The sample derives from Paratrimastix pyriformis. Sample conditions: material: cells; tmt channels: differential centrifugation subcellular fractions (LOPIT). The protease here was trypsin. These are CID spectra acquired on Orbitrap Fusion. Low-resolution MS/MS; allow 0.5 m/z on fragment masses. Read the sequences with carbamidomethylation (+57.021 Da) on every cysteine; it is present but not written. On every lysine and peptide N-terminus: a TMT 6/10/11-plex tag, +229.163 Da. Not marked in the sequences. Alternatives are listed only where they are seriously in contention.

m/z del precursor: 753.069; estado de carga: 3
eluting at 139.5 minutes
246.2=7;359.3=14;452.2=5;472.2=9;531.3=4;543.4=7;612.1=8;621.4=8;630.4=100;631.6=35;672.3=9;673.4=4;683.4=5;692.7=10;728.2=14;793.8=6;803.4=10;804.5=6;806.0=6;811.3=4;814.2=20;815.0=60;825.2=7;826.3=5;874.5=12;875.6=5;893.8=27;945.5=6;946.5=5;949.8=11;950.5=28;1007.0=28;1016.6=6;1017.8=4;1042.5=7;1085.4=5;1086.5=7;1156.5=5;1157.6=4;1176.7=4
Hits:
* STLVPPEQCAAAMEALLAR [0.99]
PTMs: only the fixed ones | Bonds covered: 12 of 18 | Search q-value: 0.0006
Explained peaks:
246.2=7 (y2);359.3=14 (y3);452.2=5 (?);472.2=9 (y4);531.3=4 (b3);543.4=7 (y5);612.1=8 (?);621.4=8 (b9^2);630.4=100 (b4);631.6=35 (b4 iso1);672.3=9 (y6);673.4=4 (y6 iso1);683.4=5 (b11-H2O^2);692.7=10 (b11^2);728.2=14 (b12^2);793.8=6 (?);803.4=10 (y7);804.5=6 (y7 iso1);806.0=6 (?);811.3=4 (?);814.2=20 (y15^2);815.0=60 (?);825.2=7 (?);826.3=5 (?);874.5=12 (y8);875.6=5 (y8 iso1);893.8=27 (b15^2);945.5=6 (y9);946.5=5 (?);949.8=11 (b16^2);950.5=28 (?);1007.0=28 (b17^2);1016.6=6 (y10);1017.8=4 (?);1042.5=7 (?);1085.4=5 (?);1086.5=7 (?);1156.5=5 (?);1157.6=4 (?);1176.7=4 (y11)